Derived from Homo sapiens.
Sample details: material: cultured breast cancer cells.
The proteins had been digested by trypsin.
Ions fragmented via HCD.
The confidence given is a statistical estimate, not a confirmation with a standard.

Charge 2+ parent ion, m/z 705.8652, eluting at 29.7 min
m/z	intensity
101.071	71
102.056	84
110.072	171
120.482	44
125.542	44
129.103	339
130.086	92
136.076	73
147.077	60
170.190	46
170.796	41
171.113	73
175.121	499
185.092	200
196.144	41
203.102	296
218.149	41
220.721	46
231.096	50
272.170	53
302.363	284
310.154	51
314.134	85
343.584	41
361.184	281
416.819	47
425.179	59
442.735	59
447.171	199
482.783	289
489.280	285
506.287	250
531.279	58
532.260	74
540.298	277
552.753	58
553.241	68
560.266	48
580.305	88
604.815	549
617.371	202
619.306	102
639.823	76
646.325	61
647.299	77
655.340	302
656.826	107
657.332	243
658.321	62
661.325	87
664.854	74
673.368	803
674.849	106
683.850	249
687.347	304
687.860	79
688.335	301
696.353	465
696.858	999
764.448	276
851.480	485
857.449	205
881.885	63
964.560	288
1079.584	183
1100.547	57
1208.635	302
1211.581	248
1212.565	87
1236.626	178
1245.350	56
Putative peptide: TTEDLSFKKGER
Reliability: 99%
Modifications: none
Formula: C60H99N17O22
Calculated mass: 1409.7151 Da
Precursor mass error: +0.6 ppm
Matched intensity: 52%
Backbone bonds with an ion: 10 of 11
Protein match: Tyrosine-protein kinase Yes (YES1, P07947)
Location: 106-117
Organism: Homo sapiens
Measured neutral mass: 1409.716 Da
Order not shown by the fragments: G10-E11
Fragment ions: precursor-H2O 2+ 696.858, y10 2+ 604.815, y1 175.121, y7 851.480, y11 2+ 655.340, y10 1208.635, b2 203.102, y8 2+ 482.783, y8 964.560, y4 489.280, y3 361.184, y9 2+ 540.298, y6 764.448, y5 617.371, b2-H2O 185.092, b4 447.171, y9 1079.584, b11 1236.626, b3-H2O 314.134, immonium E 102.056, b6 647.299, a5 532.260, y11-H2O 2+ 646.325, b5 560.266